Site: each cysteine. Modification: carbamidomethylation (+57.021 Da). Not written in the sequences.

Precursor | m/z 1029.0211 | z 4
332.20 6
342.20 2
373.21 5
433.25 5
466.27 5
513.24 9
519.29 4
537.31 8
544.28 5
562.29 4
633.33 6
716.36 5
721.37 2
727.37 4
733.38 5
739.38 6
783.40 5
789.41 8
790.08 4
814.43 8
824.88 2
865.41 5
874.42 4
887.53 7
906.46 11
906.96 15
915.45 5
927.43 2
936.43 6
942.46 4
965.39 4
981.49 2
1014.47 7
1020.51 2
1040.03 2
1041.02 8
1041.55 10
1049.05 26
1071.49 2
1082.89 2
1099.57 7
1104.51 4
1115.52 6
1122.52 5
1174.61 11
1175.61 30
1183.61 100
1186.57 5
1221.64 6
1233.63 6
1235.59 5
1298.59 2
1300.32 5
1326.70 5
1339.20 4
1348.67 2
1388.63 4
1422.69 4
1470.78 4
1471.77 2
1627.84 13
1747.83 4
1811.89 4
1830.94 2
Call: LFATEATSDWLNANNVPATPVAW(ox)PSQEGQNPSLSSIRK
Reliability: 0.40
Measured neutral mass: 4112.055 Da
Assigned peaks: 332.20 [b3], 433.25 [b4], 466.27 [internal PATPV], 544.28 [b5-18], 562.29 [b5], 633.33 [b6], 716.36 [b7-18], 733.38 [y20^3], 789.41 [y22^3], 814.43 [y15^2], 887.53 [y8], 906.46 [y16-18^2], 906.96 [y16-17^2], 915.45 [y16^2], 936.43 [b9], 942.46 [y17-17^2], 1040.03 [y19-18^2], 1049.05 [y19^2], 1099.57 [y20^2], 1104.51 [b10-18], 1122.52 [b10], 1174.61 [y22-18^2], 1183.61 [y22^2], 1235.59 [b11], 1627.84 [y15], 1747.83 [b16], 1811.89 [y16-18]

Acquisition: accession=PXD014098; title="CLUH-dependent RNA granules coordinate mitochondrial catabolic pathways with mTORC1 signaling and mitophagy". This one is from Mus musculus. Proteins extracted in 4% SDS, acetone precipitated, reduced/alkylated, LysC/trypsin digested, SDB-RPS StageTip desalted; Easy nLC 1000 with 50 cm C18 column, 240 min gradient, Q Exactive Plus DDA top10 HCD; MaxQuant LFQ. Sample details: material: primary hepatocytes; genotype: liver-specific Cluh knockout. The proteins underwent trypsin digestion. The spectra were recorded with HCD fragmentation.